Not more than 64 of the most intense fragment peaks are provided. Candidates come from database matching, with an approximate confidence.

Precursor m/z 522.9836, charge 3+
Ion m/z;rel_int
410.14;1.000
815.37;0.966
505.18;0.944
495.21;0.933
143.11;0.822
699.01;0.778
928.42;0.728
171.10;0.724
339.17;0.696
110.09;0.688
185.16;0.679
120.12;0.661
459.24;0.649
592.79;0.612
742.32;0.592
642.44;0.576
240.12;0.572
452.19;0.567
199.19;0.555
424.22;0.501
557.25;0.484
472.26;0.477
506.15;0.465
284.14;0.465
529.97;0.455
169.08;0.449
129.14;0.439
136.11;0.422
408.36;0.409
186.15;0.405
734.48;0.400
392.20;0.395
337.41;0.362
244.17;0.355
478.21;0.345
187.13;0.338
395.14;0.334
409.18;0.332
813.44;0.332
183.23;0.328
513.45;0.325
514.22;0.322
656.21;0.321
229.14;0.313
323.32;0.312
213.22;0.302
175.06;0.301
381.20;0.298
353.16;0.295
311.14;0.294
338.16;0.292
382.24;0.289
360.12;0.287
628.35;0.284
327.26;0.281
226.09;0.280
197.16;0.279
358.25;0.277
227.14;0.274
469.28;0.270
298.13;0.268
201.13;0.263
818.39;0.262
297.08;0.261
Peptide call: VALVAK(cam)IGENINIR
Assignment confidence: favoured, 70%
Labelled peaks: 143.11: a2; 171.10: b2; 175.06: y1; 284.14: b3; 408.36: y7²⁺; 557.25: y9²⁺; 592.79: y10²⁺; 642.44: y11²⁺; 699.01: y12²⁺; 734.48: y13²⁺; 815.37: y7; 928.42: y8

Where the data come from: Organism: Salmonella phage SPN3US. Conditions of this sample: material: cells; medium: M9CA medium with glucose. Enzyme: trypsin. These spectra were measured on Orbitrap Fusion Lumos. The fragment scans are low resolution (about ±0.5 m/z).